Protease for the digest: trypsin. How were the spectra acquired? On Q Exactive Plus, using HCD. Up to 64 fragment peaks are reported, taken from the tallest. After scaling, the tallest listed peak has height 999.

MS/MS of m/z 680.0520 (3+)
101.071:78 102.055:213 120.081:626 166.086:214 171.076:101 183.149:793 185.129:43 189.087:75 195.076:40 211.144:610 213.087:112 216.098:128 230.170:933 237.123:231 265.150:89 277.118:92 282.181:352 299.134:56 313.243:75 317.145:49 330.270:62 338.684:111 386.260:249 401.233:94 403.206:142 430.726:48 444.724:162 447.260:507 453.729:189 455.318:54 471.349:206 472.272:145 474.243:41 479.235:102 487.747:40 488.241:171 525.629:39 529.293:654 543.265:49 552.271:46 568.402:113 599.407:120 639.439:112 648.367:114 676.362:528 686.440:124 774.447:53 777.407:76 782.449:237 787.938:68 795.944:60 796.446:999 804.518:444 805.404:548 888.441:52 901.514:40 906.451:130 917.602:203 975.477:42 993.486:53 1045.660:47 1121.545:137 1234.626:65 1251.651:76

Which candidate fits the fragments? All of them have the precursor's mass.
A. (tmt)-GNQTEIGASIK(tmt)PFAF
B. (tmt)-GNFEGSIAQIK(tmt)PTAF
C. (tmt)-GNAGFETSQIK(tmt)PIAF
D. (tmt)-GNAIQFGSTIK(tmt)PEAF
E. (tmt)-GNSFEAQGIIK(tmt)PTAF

Chosen: C ((tmt)-GNAGFETSQIK(tmt)PIAF).

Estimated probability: 0.99
Peaks accounted for:
101.071 → Q immonium
102.055 → E immonium
120.081 → F immonium
166.086 → y1
171.076 → internal-TS-18
183.149 → internal-PI-28
185.129 → internal-IA
189.087 → internal-TS
211.144 → internal-PI
216.098 → internal-SQ
230.170 → intact tag
237.123 → y2
277.118 → internal-FE
282.181 → internal-PIA
299.134 → internal-TSQ-18
317.145 → internal-TSQ
401.233 → b2
447.260 → y4
455.318 → internal-K(tmt)P
471.349 → internal-IK(tmt)
472.272 → b3
529.293 → b4
568.402 → internal-IK(tmt)P
599.407 → internal-QIK(tmt)
639.439 → internal-K(tmt)PIA
648.367 → a5
676.362 → b5
686.440 → internal-SQIK(tmt)
777.407 → a6
787.938 → b11-17^2+
796.446 → b11^2+
804.518 → y5
805.404 → b6
888.441 → b7-18
901.514 → b13^2+
906.451 → b7
917.602 → y6
975.477 → b8-18
993.486 → b8
1045.660 → y7
1121.545 → b9
1234.626 → b10